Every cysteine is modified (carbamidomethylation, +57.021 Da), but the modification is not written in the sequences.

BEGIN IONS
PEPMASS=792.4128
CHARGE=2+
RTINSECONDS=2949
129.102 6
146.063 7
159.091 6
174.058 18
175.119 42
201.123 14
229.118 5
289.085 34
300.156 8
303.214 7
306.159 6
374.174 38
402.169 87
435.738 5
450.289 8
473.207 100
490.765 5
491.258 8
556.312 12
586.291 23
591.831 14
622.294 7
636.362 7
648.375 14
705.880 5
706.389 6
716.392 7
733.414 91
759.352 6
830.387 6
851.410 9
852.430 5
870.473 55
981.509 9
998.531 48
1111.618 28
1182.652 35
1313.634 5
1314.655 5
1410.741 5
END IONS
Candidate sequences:
1. (ac)-MDIAIQHPWFKR (prob. 99%)
PTMs: acetylation on the N-terminus; Intensity explained: 91%; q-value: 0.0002; Measured neutral mass: 1582.811 Da; Stretches of unproven order: W9-F10
Fragment matches: 473.207 is b4, 733.414 is y5, 402.169 is b3, 870.473 is y6, 998.531 is y7, 175.119 is y1, 374.174 is a3, 1182.652 is y9, 289.085 is b2, 1111.618 is y8, 586.291 is b5, 174.058 is b1, 591.831 is y9(2+), 201.123 is internal DI-CO, 648.375 is y10(2+), 556.312 is y8(2+), 981.509 is y7-NH3, 851.410 is b7, 491.258 is y7-NH3(2+), 300.156 is internal DIA, 636.362 is y4, 303.214 is y2, 146.063 is a1, 716.392 is y5-NH3, 159.091 is immonium W, 229.118 is internal DI, 705.880 is y11(2+), 435.738 is y6(2+)

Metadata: The sample was sourced from Bos taurus. Recorded for this sample: material: lens cortex (laser capture microdissected). The protein sample was treated with trypsin for digestion. Acquired on Q Exactive Plus with HCD.